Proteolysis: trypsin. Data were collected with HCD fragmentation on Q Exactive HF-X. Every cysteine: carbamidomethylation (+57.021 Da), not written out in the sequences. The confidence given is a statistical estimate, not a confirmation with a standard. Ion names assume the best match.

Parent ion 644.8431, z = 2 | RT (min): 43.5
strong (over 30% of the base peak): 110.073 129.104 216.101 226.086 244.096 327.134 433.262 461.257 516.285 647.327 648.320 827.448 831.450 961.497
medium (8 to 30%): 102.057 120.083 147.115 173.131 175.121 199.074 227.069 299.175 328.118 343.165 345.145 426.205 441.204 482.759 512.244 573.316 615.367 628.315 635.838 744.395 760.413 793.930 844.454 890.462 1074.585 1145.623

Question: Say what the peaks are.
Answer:
y1: 147.115
y6: 516.285
y7: 647.327
y8: 760.413
y9: 831.450
b2: 244.096
b3: 345.145
y1-H2O: 129.104
b2-H2O: 226.086
b2-NH3: 227.069
b3-H2O: 327.134
b3-NH3: 328.118
b4-NH3: 441.204
b5-NH3: 512.244
a2: 216.101
precursor-H2O²⁺: 635.838

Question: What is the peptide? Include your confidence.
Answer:
  QDTLAIMPTGGGK, probability 99%

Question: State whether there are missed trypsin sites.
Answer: Missed cleavages: none.